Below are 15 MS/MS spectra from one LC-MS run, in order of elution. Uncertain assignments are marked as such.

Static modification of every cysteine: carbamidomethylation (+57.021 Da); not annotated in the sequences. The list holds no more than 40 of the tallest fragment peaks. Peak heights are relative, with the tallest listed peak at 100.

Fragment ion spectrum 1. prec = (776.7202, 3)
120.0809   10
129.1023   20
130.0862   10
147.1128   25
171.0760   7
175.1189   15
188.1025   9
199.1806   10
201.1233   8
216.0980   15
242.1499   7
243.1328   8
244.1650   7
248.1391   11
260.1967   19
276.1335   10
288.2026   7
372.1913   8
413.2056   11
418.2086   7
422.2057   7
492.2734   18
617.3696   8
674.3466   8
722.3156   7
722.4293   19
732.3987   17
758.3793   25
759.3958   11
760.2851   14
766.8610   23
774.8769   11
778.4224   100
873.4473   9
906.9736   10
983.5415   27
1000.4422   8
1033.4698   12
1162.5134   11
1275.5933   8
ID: NTNDAN(deam)SCQIIIPQNQVNRK (40%) or NTNDANSCQ(deam)IIIPQNQVNRK (5%)
The site of the modification is ambiguous.
Fragment annotation, assuming the first: 983.5415 [y8], 147.1128 [y1], 129.1023 [y1-H2O], 492.2734 [y8^2], 216.0980 [b2], 130.0862 [y1-NH3], 906.9736 [y15^2], 188.1025 [a2]

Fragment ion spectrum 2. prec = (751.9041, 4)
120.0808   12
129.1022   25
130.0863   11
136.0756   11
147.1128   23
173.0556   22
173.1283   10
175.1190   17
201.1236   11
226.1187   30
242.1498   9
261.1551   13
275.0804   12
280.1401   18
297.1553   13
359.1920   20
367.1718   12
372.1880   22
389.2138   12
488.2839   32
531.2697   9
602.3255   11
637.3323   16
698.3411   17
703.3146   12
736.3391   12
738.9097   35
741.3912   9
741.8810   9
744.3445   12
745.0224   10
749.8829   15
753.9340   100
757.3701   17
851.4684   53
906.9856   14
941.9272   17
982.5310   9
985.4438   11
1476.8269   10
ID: NKEPPAPAQQLQPQPVAVQGPEPARVEK selected as M+1 (70%) or NKEPPAPAQQLQ(deam)PQPVAVQGPEPARVEK (15%)
Fragment annotation, assuming the first: 851.4684 [y16^2], 738.9097 [y14^2], 226.1187 [b2-NH3], 129.1022 [y1-H2O], 147.1128 [y1], 372.1880 [b3], 637.3323 [b6], 906.9856 [y17-NH3^2], 297.1553 [internal-PAQ], 130.0863 [y1-NH3], 1476.8269 [y14], 531.2697 [b10^2], 982.5310 [y9]

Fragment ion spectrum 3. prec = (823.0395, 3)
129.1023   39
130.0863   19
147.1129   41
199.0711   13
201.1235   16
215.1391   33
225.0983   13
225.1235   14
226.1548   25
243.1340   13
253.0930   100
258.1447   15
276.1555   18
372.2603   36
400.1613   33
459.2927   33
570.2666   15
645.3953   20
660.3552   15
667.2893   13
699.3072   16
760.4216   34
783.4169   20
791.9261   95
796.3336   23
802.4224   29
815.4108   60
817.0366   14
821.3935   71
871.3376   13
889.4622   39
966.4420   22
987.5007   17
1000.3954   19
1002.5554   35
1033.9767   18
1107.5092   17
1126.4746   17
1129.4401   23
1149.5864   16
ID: DHFGLEGDEESTM(ox)LEDSVSPKK selected as M+1 (99%)
Matched intensity: 58%; Bond coverage: 14 of 21; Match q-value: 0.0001
Fragment annotation: 253.0930 [b2], 147.1129 [y1], 129.1023 [y1-H2O], 889.4622 [y8], 372.2603 [y3], 1002.5554 [y9], 760.4216 [y7], 400.1613 [b3], 215.1391 [internal-LE-CO], 459.2927 [y4], 226.1548 [internal-PK], 1129.4401 [b10], 645.3953 [y6], 1000.3954 [b9], 130.0863 [y1-NH3], 1033.9767 [y19^2], 1107.5092 [y20^2], 1149.5864 [y10], 699.3072 [b6], 570.2666 [b5], 225.1235 [internal-LE-H2O], 225.0983 [a2], 243.1340 [internal-LE]

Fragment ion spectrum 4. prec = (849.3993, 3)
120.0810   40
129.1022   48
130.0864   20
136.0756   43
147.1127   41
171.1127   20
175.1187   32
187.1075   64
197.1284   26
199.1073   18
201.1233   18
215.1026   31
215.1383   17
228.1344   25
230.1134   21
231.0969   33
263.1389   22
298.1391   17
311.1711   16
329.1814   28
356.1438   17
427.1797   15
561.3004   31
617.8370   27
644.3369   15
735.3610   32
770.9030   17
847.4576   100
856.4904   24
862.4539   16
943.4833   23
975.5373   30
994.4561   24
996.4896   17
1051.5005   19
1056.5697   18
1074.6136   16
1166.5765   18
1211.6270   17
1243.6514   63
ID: DVTELSQYM(ox)QESTSEFLEHKK selected as M+1 (60%)
Fragment annotation: 187.1075 [a2], 129.1022 [y1-H2O], 136.0756 [Imm-Y], 147.1127 [y1], 120.0810 [Imm-F], 215.1026 [b2], 329.1814 [internal-LSQ], 994.4561 [y16^2], 130.0864 [y1-NH3], 298.1391 [b3-H2O], 311.1711 [internal-LSQ-H2O], 427.1797 [b4-H2O]

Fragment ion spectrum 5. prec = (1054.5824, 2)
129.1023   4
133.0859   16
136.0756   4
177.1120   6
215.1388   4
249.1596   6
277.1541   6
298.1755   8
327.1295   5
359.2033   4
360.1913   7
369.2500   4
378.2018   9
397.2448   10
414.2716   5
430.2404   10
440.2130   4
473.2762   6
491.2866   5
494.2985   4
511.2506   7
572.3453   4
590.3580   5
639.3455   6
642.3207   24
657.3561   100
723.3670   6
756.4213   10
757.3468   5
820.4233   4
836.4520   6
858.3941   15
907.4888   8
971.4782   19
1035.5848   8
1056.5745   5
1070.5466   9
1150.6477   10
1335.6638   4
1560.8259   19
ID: LLSSRHPMLYSFQTSLPK selected as M+3 (60%)
Fragment annotation: 1560.8259 [b13], 1070.5466 [y9], 1035.5848 [b9], 907.4888 [y8], 136.0756 [Imm-Y], 129.1023 [y1-H2O]

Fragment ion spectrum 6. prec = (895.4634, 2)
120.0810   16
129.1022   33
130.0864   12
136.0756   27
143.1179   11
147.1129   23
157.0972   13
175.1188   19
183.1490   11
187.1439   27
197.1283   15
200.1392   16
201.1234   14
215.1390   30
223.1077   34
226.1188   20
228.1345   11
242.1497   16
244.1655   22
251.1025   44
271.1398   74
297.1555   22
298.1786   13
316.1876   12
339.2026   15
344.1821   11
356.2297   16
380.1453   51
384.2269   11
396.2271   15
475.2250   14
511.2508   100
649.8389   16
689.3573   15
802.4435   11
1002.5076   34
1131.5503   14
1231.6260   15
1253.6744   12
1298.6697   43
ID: VRM(ox)RPGVACSVSQAQK (35%)
Fragment annotation: 1298.6697 [b12-H2O], 129.1022 [y1-H2O], 147.1129 [y1], 649.8389 [b12-H2O^2], 1231.6260 [y12], 130.0864 [y1-NH3]

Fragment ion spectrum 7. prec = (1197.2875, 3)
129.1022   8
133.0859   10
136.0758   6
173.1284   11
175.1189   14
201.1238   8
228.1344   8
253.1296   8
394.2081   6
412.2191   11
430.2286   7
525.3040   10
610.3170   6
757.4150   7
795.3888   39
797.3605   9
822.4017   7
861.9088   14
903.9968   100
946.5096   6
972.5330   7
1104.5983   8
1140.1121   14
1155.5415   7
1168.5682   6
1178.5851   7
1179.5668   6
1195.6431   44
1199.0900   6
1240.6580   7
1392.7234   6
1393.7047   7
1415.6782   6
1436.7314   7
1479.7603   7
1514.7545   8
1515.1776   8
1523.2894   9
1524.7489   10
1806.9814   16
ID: TVGTALSSSGM(ox)TSIATNSVPPVSSAAPKPTSWAAIAR selected as M+2 (90%)
Matched intensity: 49%; Bond coverage: 11 of 36; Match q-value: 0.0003
Fragment annotation: 903.9968 [y18^2], 1806.9814 [y18], 175.1189 [y1], 1140.1121 [y23^2], 412.2191 [b5-H2O], 173.1284 [a2], 525.3040 [b6-H2O], 1523.2894 [y31^2], 201.1238 [b2], 1514.7545 [y31-NH3^2], 1104.5983 [y22^2], 972.5330 [y9], 1479.7603 [y30^2], 757.4150 [y15^2], 430.2286 [b5], 1392.7234 [y28^2]

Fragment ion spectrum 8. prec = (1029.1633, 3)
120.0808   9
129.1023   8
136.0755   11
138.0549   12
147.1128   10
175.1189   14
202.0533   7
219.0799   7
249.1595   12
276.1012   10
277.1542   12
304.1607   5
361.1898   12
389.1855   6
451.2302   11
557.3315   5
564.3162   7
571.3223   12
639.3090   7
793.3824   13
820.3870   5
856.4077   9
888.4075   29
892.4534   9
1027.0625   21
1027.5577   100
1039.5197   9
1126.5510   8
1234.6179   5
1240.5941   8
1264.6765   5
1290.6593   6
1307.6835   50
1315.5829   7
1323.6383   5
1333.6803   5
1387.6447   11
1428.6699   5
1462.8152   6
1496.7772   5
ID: EVDEQM(ox)LAIQSKN(deam)SSYFVEWIPNNVK (20%) or CFDSPWTTRALSETVVEESDPKPAFSK selected as M+1 (10%) or EVDEQM(ox)LAIQSKNSSYFVEWIPNNVK selected as M+1 (5%)
Fragment annotation, assuming the first: 571.3223 [y5], 136.0755 [Imm-Y], 147.1128 [y1], 120.0808 [Imm-F], 129.1023 [y1-H2O], 1234.6179 [y21-NH3^2]

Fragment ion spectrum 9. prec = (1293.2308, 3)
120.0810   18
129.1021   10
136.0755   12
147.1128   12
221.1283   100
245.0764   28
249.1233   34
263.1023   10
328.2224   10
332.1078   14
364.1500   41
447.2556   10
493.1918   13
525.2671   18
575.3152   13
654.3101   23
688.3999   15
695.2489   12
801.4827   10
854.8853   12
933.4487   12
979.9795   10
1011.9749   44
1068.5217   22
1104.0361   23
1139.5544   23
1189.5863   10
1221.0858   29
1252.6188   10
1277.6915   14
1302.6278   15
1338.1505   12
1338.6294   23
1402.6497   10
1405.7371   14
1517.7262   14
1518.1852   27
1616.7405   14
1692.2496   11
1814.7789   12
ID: TFDESDFDDEAYYAALGTRPPINM(ox)EELDESYQK selected as M+2 (98%)
Matched intensity: 71%; Bond coverage: 15 of 32; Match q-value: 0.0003
Fragment annotation: 221.1283 [a2], 1011.9749 [y17^2], 364.1500 [b3], 249.1233 [b2], 1221.0858 [y21^2], 245.0764 [internal-DE], 654.3101 [y5], 1104.0361 [y19^2], 1139.5544 [y20^2], 1068.5217 [y18^2], 120.0810 [Imm-F], 525.2671 [y4], 1302.6278 [y22^2], 332.1078 [internal-DES], 493.1918 [b4], 695.2489 [b6], 136.0755 [Imm-Y], 854.8853 [y14^2], 147.1128 [y1], 1692.2496 [y29^2], 979.9795 [y17-CH4SO^2], 263.1023 [internal-FD], 1402.6497 [y24^2], 129.1021 [y1-H2O]

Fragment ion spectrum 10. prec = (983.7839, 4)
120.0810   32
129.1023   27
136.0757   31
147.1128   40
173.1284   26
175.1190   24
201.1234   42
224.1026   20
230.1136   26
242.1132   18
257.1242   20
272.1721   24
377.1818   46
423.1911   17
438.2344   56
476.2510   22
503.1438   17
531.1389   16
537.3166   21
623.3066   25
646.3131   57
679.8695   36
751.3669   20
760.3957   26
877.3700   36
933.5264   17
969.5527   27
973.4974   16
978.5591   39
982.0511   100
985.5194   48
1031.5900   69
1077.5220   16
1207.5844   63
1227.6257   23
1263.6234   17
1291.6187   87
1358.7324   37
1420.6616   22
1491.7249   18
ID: QQVQQLQVLLLQAHGGTLPGSITVEPSENLQSLM(ox)EK selected as M+2 (55%)
Fragment annotation: 1291.6187 [y11], 646.3131 [y11^2], 147.1128 [y1], 978.5591 [b18^2], 129.1023 [y1-H2O], 969.5527 [b18-H2O^2], 623.3066 [y5], 1227.6257 [y11-CH4SO], 1420.6616 [y12], 751.3669 [y6], 224.1026 [internal-PGS-H2O], 257.1242 [b2], 242.1132 [internal-PGS], 423.1911 [y3]

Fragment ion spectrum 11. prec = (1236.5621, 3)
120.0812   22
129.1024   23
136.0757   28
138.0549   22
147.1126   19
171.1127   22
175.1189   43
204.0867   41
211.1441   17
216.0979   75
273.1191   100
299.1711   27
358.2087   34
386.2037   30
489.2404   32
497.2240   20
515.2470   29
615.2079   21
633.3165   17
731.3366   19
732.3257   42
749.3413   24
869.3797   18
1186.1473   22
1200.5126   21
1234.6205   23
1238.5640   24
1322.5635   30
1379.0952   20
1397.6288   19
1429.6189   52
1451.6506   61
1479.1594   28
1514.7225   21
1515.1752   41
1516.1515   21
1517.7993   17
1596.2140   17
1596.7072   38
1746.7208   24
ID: SQGLEYAVTIEDLQALLDNEDDEM(ox)QHNEGQER selected as M+2 (90%)
Matched intensity: 62%; Bond coverage: 13 of 31; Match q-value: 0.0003
Fragment annotation: 273.1191 [b3], 216.0979 [b2], 1429.6189 [y24^2], 175.1189 [y1], 732.3257 [y6], 1596.7072 [y27^2+i], 358.2087 [a4], 489.2404 [y4], 1322.5635 [y22^2], 386.2037 [b4], 515.2470 [b5], 136.0757 [Imm-Y], 1479.1594 [y25^2], 299.1711 [internal-QGL], 749.3413 [b7], 171.1127 [internal-GL], 1200.5126 [y20^2], 1379.0952 [y23^2], 731.3366 [b7-H2O], 1397.6288 [y24-CH4SO^2], 869.3797 [y7], 1596.2140 [y27^2]

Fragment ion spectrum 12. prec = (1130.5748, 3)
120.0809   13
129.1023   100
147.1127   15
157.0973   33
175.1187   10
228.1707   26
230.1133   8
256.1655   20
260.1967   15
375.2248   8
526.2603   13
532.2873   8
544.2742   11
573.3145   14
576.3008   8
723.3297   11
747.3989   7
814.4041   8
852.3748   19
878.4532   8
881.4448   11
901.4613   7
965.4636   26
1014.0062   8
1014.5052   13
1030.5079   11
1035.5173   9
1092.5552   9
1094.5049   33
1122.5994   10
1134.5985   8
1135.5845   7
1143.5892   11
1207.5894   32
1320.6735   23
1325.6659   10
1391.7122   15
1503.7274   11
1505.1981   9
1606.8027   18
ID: (carb)-IVKPNGEKPDEFESGISQALLELEM(ox)NSDLK (85%)
Precursor error: +9.4 ppm; Matched intensity: 77%; Bond coverage: 15 of 29; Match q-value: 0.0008
Fragment annotation: 129.1023 [a1], 157.0973 [b1], 1094.5049 [y9], 1207.5894 [y10], 965.4636 [y8], 228.1707 [a2], 1320.6735 [y11], 256.1655 [b2], 852.3748 [y7], 1606.8027 [y14], 260.1967 [y2], 147.1127 [y1], 1391.7122 [y12], 526.2603 [internal-PNGEK], 120.0809 [Imm-F], 1503.7274 [y27^2], 723.3297 [y6], 1143.5892 [y10-CH4SO], 1030.5079 [y9-CH4SO], 1325.6659 [b24-NH3^2], 1035.5173 [b19^2], 576.3008 [y5], 375.2248 [y3], 901.4613 [y8-CH4SO]

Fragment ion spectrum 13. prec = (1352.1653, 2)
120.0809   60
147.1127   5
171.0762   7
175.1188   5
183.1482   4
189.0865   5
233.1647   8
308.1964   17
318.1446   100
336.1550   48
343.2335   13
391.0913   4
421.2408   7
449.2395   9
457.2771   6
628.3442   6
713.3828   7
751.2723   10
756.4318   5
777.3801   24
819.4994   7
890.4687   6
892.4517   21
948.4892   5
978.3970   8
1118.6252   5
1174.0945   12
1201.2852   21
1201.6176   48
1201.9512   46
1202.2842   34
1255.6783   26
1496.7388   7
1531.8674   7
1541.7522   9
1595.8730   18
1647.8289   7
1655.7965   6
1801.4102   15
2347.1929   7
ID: DDCFNVNIQPPVGELLLPVAM(ox)SEK selected as M+2 (80%) or DDCFNVNIQ(deam)PPVGELLLPVAM(ox)SEK selected as M+1 (5%)
The 1 Da shift has two readings: isotope or deamidation.
Fragment annotation, assuming the first: 120.0809 [Imm-F], 777.3801 [y7], 1595.8730 [y15], 751.2723 [b6], 978.3970 [b8], 713.3828 [y7-CH4SO], 1531.8674 [y15-CH4SO], 890.4687 [y8], 147.1127 [y1], 391.0913 [b3]

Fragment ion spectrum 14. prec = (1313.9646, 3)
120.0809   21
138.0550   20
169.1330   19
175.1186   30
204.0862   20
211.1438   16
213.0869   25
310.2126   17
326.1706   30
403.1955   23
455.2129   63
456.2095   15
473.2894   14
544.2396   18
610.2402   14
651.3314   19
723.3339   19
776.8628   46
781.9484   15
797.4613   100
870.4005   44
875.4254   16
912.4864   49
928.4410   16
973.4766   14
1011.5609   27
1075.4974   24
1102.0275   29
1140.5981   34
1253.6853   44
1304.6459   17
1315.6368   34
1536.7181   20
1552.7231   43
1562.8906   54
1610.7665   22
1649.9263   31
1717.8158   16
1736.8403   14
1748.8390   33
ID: AAEALTN(deam)GAQFPESFTVPDLEPVPEDELVFLM(ox)DNSK selected as M+2 (55%)
Fragment annotation: 455.2129 [internal-PDLE], 776.8628 [y13^2], 870.4005 [y7], 1552.7231 [y13], 1748.8390 [y15], 326.1706 [internal-PDL], 1102.0275 [y19^2], 1075.4974 [b11], 120.0809 [Imm-F], 723.3339 [y6], 651.3314 [internal-PDLEPV], 928.4410 [b10], 1717.8158 [b17-H2O]

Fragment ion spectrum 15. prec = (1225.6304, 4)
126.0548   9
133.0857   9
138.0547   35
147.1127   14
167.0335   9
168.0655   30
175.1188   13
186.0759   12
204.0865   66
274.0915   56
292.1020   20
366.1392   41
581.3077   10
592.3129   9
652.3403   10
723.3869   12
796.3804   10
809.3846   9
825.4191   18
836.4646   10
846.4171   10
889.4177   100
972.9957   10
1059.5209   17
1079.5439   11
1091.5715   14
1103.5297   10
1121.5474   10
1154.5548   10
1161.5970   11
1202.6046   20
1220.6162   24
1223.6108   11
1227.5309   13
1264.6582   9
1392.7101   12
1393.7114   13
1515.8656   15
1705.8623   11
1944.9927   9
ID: unidentified

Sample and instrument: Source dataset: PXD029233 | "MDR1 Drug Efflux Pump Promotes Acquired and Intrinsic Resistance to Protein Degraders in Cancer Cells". The sample was sourced from Homo sapiens. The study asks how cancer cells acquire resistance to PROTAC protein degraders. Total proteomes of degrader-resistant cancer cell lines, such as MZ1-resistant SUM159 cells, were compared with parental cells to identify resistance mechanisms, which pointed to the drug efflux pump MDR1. Protease: trypsin. Fragment ions were generated by HCD.